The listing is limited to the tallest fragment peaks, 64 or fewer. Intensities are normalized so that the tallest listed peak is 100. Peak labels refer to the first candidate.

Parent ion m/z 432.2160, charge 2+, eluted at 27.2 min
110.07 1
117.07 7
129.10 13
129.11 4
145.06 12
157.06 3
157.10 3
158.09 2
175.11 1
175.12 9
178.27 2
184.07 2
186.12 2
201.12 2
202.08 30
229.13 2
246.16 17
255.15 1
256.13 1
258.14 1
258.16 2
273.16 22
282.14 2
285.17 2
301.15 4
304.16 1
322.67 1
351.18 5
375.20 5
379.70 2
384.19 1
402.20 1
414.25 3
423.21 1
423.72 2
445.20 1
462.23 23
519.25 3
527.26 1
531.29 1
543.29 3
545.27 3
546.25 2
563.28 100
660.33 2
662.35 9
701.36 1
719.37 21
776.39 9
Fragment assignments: 175.12 is y1 +R, 246.16 is y2 +A, 375.20 is y3 +E, 462.23 is y4 +S, 563.28 is y5 +T, 282.14 is y5 2+, 662.35 is y6 +V, 719.37 is y7 +G, 776.39 is y8 +G, 145.06 is b2 +SG, 202.08 is b3 +G, 301.15 is b4 +V, 402.20 is b5 +T, 158.09 is y1-NH3, 229.13 is y2-NH3, 445.20 is y4-NH3, 545.27 is y5-H2O, 546.25 is y5-NH3, 322.67 is y6-H2O 2+, 701.36 is y7-H2O, 351.18 is y7-H2O 2+, 379.70 is y8-H2O 2+, 184.07 is b3-H2O, 384.19 is b5-H2O, 117.07 is a2, 273.16 is a4, 423.21 is parent-H2O 2+, 129.10 is internal GV-CO, 157.10 is internal GV, 201.12 is internal VT
Proposed peptide: SGGVTSEAR, 0.99
Mods: none
Mass error: +3.5 ppm
Backbone bonds with an ion: 8 of 8
Measured neutral mass: 862.417 Da
Residues whose order the peaks leave open: none

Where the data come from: Sample origin: Rhizobium etli CFN 42. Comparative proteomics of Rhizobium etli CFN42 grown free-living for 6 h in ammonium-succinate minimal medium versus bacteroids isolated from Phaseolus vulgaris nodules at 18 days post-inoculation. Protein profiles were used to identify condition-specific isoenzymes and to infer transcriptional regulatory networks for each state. Experimental condition: strain: CFN42; material: bacteroids from root nodules; setting: symbiosis with Phaseolus vulgaris; time: 18 days post-inoculation. Proteins were proteolysed with trypsin. The instrument in this experiment was LTQ; ions were fragmented by HCD.